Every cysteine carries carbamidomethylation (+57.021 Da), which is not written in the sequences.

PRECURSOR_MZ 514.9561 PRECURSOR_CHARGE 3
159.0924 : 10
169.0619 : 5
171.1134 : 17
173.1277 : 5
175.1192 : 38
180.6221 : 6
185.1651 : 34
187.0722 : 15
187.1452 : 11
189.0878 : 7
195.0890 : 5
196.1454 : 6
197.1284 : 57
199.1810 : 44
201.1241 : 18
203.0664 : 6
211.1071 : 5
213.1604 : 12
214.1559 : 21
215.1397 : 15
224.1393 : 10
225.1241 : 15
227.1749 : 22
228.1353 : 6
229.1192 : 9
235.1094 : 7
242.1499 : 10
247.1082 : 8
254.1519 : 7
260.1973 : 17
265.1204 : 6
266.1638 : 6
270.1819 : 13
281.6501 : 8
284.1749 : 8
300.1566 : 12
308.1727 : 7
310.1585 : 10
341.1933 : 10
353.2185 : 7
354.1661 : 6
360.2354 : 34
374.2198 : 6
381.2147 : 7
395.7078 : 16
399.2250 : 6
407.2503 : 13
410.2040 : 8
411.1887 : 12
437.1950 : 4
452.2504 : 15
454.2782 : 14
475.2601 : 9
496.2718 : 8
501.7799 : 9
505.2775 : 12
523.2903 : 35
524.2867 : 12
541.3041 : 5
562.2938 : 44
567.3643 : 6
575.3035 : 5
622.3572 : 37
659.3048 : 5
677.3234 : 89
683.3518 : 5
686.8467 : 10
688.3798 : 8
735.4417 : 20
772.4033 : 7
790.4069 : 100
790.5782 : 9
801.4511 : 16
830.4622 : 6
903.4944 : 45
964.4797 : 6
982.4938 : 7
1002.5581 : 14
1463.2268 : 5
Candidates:
* QLEGIVILDSDGKR [99%]
Modified residues: none
Molecular formula: C66H115N19O23
Calculated mass: 1541.8413 Da
Precursor mass error: +3.3 ppm
Measured neutral mass: 1541.846 Da
Stretches of unproven order: Q1-L2, E3-I5, G12-K13
Fragment ions: internal EG-H2O (169.06) | internal GI (171.11) | y1 (175.12) | y3++ (180.62) | internal IV-CO (185.17) | internal EG (187.07) | internal IL-CO (199.18) | internal LD-CO (201.12) | internal DS (203.07) | internal IV (213.16) | a2 (214.16) | b2-H2O (224.14) | b2-NH3 (225.12) | internal IL (227.17) | internal LD (229.12) | b2 (242.15) | internal GIV (270.18) | y5++ (281.65) | internal LEG (300.16) | b3-NH3 (354.17) | y3 (360.24) | y7++ (395.71) | internal EGIV (399.23) | b4-H2O (410.20) | b4-NH3 (411.19) | y8++ (452.25) | y4 (475.26) | y9++ (501.78) | b5-H2O (523.29) | b5 (541.30) | y5 (562.29) | b6-H2O (622.36) | y6-H2O (659.30) | y6 (677.32) | b7-H2O (735.44) | y7-H2O (772.40) | y7 (790.41) | y8 (903.49) | y9 (1002.56)

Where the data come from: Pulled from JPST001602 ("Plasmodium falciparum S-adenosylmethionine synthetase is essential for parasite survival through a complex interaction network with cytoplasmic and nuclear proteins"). Proteolysis: trypsin. The spectra were recorded with HCD fragmentation.